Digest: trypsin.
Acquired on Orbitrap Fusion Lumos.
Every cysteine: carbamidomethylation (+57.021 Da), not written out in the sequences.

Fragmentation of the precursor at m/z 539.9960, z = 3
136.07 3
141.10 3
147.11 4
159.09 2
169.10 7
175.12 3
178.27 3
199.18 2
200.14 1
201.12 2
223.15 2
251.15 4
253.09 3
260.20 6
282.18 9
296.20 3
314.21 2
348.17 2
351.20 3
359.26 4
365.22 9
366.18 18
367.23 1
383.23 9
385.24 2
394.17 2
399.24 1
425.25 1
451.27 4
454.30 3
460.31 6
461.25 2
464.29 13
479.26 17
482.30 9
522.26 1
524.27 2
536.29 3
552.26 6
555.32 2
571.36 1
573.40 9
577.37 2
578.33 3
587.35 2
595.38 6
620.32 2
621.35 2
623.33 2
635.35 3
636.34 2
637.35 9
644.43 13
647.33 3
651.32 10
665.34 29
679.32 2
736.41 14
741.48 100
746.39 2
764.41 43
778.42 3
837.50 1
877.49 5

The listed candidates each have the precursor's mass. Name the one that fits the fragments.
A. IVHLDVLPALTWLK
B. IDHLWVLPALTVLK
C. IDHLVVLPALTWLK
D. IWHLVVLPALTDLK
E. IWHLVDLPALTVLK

It's B: IDHLWVLPALTVLK. The b and y ion matches total 3 for A, 12 for B, 5 for C, 2 for D and 9 for E.

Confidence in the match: 0.99
Ions assigned: 141.10 = internal PA-CO; 147.11 = y1; 159.09 = imm(W); 169.10 = internal PA; 201.12 = a2; 223.15 = internal HL-CO; 251.15 = internal HL; 253.09 = internal DH; 260.20 = y2; 282.18 = internal LPA; 314.21 = y6-NH3++; 348.17 = b3-H2O; 359.26 = y3; 366.18 = b3; 383.23 = internal PALT; 385.24 = internal ALTV; 399.24 = internal LWV; 451.27 = a4; 460.31 = y4; 461.25 = b4-H2O; 479.26 = b4; 482.30 = internal PALTV; 552.26 = internal DHLW; 573.40 = y5; 595.38 = internal PALTVL; 621.35 = b11-H2O++; 637.35 = a5; 644.43 = y6; 647.33 = b5-H2O; 665.34 = b5; 736.41 = a6; 741.48 = y7; 746.39 = b6-H2O; 764.41 = b6; 877.49 = b7